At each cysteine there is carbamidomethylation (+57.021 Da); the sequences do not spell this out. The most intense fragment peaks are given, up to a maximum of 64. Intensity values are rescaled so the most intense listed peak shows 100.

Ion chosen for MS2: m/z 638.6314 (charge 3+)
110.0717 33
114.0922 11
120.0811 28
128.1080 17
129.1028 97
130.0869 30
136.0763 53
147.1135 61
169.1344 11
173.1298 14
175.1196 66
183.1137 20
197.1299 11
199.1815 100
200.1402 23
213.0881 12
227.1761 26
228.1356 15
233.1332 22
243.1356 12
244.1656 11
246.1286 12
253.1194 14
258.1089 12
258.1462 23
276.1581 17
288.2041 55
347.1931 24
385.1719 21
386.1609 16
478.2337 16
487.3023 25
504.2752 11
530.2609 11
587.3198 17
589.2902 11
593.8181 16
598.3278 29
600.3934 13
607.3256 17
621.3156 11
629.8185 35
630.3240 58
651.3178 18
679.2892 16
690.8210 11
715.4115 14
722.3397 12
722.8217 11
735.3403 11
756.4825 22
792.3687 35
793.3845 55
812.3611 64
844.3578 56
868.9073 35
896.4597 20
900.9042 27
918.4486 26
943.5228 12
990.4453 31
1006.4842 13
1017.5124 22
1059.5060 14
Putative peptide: ILNEM[+15.9949]RDQYEQMAEK
P(correct): 98%
Other contenders: none
Modified residues: oxidation on M5
Molecular formula: C79H128N22O29S2
Monoisotopic mass: 1912.8659 Da
Explained intensity: 40%
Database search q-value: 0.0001
Protein match: Keratin, type I cytoskeletal 16 (KRT16, P08779)
Explained peaks:
  129.10 y1-18
  130.09 y1-17
  136.08 imm Y
  147.11 y1
  199.18 a2
  227.18 b2
  258.15 y2-18
  276.16 y2
  347.19 y3
  478.23 y4
  690.82 y11-64^2
  722.82 y11^2
  735.34 y6
  812.36 y13-64^2
  844.36 y13^2
  868.91 y14-64^2
  900.90 y14^2

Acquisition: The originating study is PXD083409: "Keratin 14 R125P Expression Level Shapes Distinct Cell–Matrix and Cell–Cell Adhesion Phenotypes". The sample was sourced from Homo sapiens. Cells grown 72 h, crosslinked with DTBP, lysed in RIPA, cell bodies washed off, adhesion complexes scraped, acetone-precipitated, in-gel trypsin digested; nanoLC-MS/MS (UltiMate 3000, Q Exactive HF, 60 min gradient), Mascot/Scaffold spectral counting. Sample conditions: material: integrin adhesion complexes from keratinocytes; time: 72 h culture; extract: DTBP-crosslinked integrin adhesion complex isolation, in-gel trypsin digestion. Cleavage enzyme: trypsin. Instrument: Q Exactive HF.